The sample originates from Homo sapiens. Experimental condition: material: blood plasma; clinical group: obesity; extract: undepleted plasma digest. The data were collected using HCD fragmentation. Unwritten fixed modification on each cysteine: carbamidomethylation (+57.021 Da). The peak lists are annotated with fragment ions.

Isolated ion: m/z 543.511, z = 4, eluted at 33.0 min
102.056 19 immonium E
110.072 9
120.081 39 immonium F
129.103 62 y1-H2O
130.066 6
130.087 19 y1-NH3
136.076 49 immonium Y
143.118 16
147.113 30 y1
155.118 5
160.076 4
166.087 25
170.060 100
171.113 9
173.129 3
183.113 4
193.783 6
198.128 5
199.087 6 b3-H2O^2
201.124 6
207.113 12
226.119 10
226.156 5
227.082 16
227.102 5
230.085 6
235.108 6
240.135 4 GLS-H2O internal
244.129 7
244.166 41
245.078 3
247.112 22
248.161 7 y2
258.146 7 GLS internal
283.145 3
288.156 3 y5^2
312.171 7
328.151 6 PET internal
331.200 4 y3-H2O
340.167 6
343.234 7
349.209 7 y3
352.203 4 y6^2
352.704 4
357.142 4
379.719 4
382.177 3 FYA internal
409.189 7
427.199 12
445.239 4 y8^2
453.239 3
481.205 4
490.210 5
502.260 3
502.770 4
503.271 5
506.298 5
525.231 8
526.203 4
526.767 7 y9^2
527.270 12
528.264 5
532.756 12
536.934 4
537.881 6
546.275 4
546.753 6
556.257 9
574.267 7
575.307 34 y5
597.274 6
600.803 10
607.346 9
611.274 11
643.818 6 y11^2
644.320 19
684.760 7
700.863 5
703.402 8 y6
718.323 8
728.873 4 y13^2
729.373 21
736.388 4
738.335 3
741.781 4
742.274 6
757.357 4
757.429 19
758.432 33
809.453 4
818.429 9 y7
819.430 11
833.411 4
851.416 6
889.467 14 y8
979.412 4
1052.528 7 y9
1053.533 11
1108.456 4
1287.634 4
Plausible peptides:
1. (ac)-DEKNWGLSFYADKPETTK	90%
PTMs: acetylation on the N-terminus
Formula: C98H143N23O33
Theoretical neutral mass: 2170.0219 Da
Explained intensity: 34%
Backbone bonds with an ion: 10 of 17
Species: Homo sapiens